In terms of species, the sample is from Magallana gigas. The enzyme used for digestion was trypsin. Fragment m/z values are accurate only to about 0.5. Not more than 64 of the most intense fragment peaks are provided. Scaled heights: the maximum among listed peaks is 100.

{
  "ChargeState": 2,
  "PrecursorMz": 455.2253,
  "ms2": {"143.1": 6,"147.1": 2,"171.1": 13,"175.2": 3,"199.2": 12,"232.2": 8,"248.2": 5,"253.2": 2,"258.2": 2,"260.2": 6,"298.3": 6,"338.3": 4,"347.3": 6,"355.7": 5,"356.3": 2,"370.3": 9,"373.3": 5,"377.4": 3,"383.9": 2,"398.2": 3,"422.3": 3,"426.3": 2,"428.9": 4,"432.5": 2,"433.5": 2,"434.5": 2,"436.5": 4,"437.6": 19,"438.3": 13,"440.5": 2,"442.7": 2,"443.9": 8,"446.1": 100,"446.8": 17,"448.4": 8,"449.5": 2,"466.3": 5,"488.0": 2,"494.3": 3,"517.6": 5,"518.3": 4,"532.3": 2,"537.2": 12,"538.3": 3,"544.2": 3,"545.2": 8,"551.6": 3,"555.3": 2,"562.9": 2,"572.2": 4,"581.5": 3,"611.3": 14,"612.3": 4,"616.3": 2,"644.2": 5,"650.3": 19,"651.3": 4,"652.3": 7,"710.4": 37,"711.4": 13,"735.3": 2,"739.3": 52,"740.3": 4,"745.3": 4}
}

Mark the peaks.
{"446.1": "precursor-18^2", "739.3": "y6", "171.1": "b2", "537.2": "y4", "370.3": "y6^2", "652.3": "y5", "143.1": "a2", "466.3": "y3", "373.3": "b4", "338.3": "y2", "572.2": "b6", "740.3": "y6 M+1", "538.3": "y4 M+1", "175.2": "y1", "258.2": "b3", "735.3": "b7"}

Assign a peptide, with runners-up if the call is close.
GISDAQYR 99%

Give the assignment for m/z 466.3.
At m/z 466.3: y3, corresponding to the last 3 residues (QYR), charge 1+.

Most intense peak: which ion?
m/z 446.1: precursor-18^2, the whole peptide after loss of water.